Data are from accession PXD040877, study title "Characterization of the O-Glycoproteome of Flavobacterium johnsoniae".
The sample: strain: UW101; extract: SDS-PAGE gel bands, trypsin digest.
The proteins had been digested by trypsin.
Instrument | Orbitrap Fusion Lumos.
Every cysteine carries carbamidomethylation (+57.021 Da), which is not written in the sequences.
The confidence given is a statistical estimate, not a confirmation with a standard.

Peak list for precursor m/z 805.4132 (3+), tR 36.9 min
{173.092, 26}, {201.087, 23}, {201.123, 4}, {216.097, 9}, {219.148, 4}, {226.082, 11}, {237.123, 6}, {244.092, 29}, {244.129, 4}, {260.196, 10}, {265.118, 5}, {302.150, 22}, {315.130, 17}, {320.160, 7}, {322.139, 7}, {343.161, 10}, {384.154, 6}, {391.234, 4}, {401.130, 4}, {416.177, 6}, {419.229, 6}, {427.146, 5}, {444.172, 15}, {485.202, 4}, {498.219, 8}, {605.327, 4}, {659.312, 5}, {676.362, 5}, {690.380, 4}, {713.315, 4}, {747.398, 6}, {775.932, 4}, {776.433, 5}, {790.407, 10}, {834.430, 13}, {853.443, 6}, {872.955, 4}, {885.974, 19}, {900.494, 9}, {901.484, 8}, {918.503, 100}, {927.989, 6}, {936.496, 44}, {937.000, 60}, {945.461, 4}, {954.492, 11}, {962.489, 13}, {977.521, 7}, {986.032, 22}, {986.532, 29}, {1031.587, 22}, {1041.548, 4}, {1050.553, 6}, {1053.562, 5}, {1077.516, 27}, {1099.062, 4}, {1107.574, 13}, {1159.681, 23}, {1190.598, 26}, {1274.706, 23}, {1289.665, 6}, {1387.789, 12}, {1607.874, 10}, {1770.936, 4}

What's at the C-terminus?
It is lysine (K).

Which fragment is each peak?
260.196: y(2)
918.503: y(7)
1031.587: y(8)
1159.681: y(9)
1274.706: y(10)
1387.789: y(11)
775.932: y(12)^2
1607.874: y(13)
1770.936: y(14)
885.974: y(14)^2
936.496: y(15)^2
986.032: y(16)^2
1050.553: y(17)^2
1107.574: y(18)^2
201.087: b(2)
315.130: b(3)
444.172: b(4)
900.494: y(7)-H2O
901.484: y(7)-NH3
927.989: y(15)-NH3^2
977.521: y(16)-NH3^2
1041.548: y(17)-H2O^2
1099.062: y(18)-NH3^2
427.146: b(4)-NH3
173.092: a(2)
416.177: a(4)
201.123: internal VT
216.097: internal EN-CO
226.082: internal EN-H2O
237.123: internal TY-CO
244.092: internal EN
244.129: internal DK
265.118: internal TY
322.139: internal TYG
343.161: internal NEV
384.154: internal YGY
485.202: internal TYGY
659.312: internal PFREE
776.433: y(12)^2 iso1
937.000: y(15)^2 iso1
986.532: y(16)^2 iso1

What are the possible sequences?
AENEVTYGYLDKIPFREELK - 99%

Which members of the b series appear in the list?
b2, b3 and b4.

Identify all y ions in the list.
y2, y7, y8, y9, y10, y11, y12, y13, y14, y15, y16, y17 and y18.